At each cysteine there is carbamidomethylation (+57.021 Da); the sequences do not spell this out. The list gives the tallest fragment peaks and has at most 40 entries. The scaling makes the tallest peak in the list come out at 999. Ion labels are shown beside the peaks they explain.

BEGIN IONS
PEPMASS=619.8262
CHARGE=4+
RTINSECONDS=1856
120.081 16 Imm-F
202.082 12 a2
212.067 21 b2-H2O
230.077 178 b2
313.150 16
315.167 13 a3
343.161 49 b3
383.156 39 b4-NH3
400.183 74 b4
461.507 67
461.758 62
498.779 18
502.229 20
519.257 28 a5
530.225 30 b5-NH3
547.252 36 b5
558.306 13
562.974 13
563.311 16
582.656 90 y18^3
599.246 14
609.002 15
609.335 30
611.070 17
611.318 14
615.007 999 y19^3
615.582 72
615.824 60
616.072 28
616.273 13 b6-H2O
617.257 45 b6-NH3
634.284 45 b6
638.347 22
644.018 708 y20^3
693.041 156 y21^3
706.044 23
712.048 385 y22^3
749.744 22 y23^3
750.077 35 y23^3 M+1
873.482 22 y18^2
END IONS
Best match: DNLGFSPPSSPGVVRGGQAPRPGAR (90%)
Molecular formula: C106H170N36O33 | Calculated mass: 2475.2731 Da | Precursor error: +1.0 ppm | Intensity explained: 85% | Bonds covered: 6 of 24 | Neutral mass: 2475.276 Da | Order taken from the database: D1-N2, P8-R25

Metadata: Sample conditions: run type: standard. The peptide ions were fragmented by HCD. Material: synthetic peptides.